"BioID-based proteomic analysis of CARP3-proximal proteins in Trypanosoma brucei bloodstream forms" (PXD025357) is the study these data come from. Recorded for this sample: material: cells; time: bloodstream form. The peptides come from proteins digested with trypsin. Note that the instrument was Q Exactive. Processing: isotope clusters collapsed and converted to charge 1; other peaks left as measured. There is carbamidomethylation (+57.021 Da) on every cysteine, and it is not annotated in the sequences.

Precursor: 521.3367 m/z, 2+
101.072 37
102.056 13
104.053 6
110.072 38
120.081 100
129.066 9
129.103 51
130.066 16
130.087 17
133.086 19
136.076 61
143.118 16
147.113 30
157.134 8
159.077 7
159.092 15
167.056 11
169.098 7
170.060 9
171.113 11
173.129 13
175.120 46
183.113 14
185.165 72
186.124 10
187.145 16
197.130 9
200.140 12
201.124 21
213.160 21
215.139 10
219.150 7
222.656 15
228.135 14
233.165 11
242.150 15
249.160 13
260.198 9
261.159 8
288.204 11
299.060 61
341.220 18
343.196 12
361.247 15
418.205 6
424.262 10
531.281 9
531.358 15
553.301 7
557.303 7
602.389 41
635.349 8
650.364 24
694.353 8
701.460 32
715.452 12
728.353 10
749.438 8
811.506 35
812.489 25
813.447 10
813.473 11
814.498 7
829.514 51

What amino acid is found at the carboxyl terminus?
The residue is lysine (K).

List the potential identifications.
LVQVAGLTLK
Confidence: 0.99
Not ruled out: nothing close

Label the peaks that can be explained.
101.07 is imm Q; 129.10 is y1-H2O; 130.09 is y1-NH3; 147.11 is y1; 185.17 is a2; 213.16 is b2; 228.14 is internal VAG; 242.15 is internal AGL; 260.20 is y2; 341.22 is b3; 343.20 is internal AGLT; 361.25 is y3; 602.39 is y6; 701.46 is y7; 811.51 is y8-H2O; 812.49 is y8-NH3; 829.51 is y8

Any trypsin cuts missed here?
Zero missed sites.

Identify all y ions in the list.
y1, y2, y3, y6, y7 and y8.

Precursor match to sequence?
Calculated m/z 521.3370 implies an error of -0.5 ppm.